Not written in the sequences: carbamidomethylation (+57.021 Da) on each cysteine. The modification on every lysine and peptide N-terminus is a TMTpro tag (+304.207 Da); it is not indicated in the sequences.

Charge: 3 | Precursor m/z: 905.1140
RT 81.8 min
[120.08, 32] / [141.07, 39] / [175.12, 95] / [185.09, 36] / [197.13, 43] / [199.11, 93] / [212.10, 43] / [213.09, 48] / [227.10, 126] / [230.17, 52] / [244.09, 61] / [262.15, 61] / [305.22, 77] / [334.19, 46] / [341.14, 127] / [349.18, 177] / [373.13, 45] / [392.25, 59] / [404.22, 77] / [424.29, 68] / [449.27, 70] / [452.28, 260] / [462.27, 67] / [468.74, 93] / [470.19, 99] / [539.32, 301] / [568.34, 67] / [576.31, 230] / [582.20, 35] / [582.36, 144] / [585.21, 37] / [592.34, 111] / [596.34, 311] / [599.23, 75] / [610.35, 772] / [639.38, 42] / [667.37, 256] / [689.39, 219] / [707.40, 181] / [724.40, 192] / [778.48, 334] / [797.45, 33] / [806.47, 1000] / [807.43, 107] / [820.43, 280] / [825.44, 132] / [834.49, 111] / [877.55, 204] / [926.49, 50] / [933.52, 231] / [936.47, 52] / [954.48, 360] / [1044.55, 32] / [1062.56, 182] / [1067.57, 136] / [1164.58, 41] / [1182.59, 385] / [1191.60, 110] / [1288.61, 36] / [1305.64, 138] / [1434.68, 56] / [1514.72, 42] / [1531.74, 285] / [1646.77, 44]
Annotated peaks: 175.12: y1 +R | 262.15: y2 +S | 349.18: y3 +S | 462.27: y4 +I | 576.31: y5 +N | 689.39: y6 +L | 820.43: y7 +M | 933.52: y8 +L | 1062.56: y9 +E | 1191.60: y10 +E | 1305.64: y11 +N | 1434.68: y12 +E | 1531.74: y13 +P | 1646.77: y14 +D | 392.25: b1 +S | 449.27: b2 +G | 596.34: b3 +F | 667.37: b4 +A | 724.40: b5 +G | 825.44: b6 +T | 954.48: b7 +E | 1067.57: b8 +I | 1182.59: b9 +D | 1044.55: y9-H2O | 1288.61: y11-NH3 | 1514.72: y13-NH3 | 807.43: b6-H2O | 936.47: b7-H2O | 1164.58: b9-H2O | 568.34: a3 | 639.38: a4 | 797.45: a6 | 926.49: a7 | 185.09: internal-DP-CO | 199.11: internal-PE-CO | 213.09: internal-DP | 227.10: internal-PE | 244.09: internal-EN | 341.14: internal-PEN | 373.13: internal-ENE | 470.19: internal-PENE | 599.23: internal-PENEE | 120.08: Imm-F | 305.22: cleaved tag
Proposed sequence: SGFAGTEIDPENEELMLNISSR (prob. 0.99)
Formula: C109[13C]7H186N28[15N]2O42S
Theoretical neutral mass: 2712.3237 Da
Intensity explained: 58%
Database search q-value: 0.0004
Source protein: A-kinase anchor protein 9 (AKAP9, Q99996)
Observed mass: 2712.320 Da

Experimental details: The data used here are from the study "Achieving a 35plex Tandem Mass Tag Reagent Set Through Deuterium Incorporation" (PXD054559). The sample was prepared from Homo sapiens. The peptides result from digestion with trypsin. The experiment used HCD for fragmentation.